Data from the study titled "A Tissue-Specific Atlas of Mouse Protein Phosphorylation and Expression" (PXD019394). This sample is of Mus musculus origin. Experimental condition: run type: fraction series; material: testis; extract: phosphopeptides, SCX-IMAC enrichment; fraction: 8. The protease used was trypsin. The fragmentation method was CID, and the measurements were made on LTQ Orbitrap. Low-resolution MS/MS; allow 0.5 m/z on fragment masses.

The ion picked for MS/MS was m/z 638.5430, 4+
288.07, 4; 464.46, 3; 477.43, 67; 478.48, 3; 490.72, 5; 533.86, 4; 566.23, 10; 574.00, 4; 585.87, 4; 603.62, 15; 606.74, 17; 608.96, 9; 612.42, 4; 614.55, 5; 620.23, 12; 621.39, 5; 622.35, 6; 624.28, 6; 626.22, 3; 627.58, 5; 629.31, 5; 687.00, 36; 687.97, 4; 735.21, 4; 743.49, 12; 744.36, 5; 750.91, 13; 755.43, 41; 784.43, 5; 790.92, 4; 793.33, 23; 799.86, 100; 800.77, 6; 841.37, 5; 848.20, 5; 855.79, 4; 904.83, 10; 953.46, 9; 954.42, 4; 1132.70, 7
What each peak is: y_2 +IR (288.07) | y_6 (743.49) | y_8 +PL (953.46) | y_8^2 (477.43) | b_11^2 (687.00) | b_12^2 +P (735.21) | b_13^2 +E (799.86) | b_14^3 +P (566.23) | b_15^2 +L (904.83) | b_15^3 (603.62) | b_19^2 (1132.70) | b_19^3 (755.43) | b_20^3 +I (793.33) | b_13-H3PO4^2 (750.91) | b_13-H2O^2 (790.92) | b_15-H3PO4^2 (855.79) | y_6+i (744.36)
Assignment: SRS[Phospho]PPDRDAT[Phospho]EPEPLVDQLIR
How sure: low, 60%
Next best: S[Phospho]RS[Phospho]PPDRDATEPEPLVDQLIR, very low, 15%; S[Phospho]RSPPDRDAT[Phospho]EPEPLVDQLIR, very low, 10%
Observed mass: 2550.143 Da